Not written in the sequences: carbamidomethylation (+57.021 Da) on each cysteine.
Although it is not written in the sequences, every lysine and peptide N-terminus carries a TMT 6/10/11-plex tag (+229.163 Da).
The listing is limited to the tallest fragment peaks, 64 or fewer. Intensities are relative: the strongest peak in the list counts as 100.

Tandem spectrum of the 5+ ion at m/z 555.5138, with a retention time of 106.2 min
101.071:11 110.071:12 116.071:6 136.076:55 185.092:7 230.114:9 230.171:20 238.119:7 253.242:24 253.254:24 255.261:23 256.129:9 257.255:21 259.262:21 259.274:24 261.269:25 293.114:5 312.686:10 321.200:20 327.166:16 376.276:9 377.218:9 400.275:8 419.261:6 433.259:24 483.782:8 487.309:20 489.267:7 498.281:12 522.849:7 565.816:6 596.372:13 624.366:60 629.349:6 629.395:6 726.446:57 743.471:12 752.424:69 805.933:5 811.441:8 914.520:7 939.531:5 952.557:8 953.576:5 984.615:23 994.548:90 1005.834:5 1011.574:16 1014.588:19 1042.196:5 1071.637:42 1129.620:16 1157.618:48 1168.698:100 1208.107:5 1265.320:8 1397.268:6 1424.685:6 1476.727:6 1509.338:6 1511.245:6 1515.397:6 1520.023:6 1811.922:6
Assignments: y(1) at 376.276, y(4) at 743.471, y(7) at 984.615, y(8) at 1071.637, y(9) at 1168.698, y(16)²⁺ at 1011.574, b(2) at 400.275, b(3) at 487.309, b(4) at 624.366, b(4)²⁺ at 312.686, b(5) at 752.424, b(6)²⁺ at 433.259, b(7) at 994.548, b(8) at 1157.618, y(3)-NH3 at 629.395, y(4)-NH3 at 726.446, b(7)-NH3²⁺ at 489.267, a(4) at 596.372, a(8) at 1129.620, internal PS at 185.092, internal SAA at 230.114, internal PSA-H2O at 238.119, internal PSA at 256.129, internal EY at 293.114, internal PSAA at 327.166, imm Q at 101.071, imm H at 110.071, imm Y at 136.076, whole tag at 230.171
Assignment: AVSHQLEYVYSVPSAAVPNRK [99%]
Formula: C120[13C]8H203N31[15N]2O35 | Intensity explained: 68% | Bond coverage: 12 of 20 | Organism: Mytilus galloprovincialis | Precursor neutral mass: 2772.533 Da

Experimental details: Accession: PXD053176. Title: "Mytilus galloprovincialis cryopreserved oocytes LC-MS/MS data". Source organism: Mytilus galloprovincialis. Experimental condition: material: oocytes; multiplexed conditions: seawater control, DMSO 1.5 M, ethylene glycol 1.5 M, each cryoprotectant with flash freezing or monitored slow freezing; fraction: 6. The peptides come from proteins digested with trypsin. Acquired on LTQ Orbitrap Elite.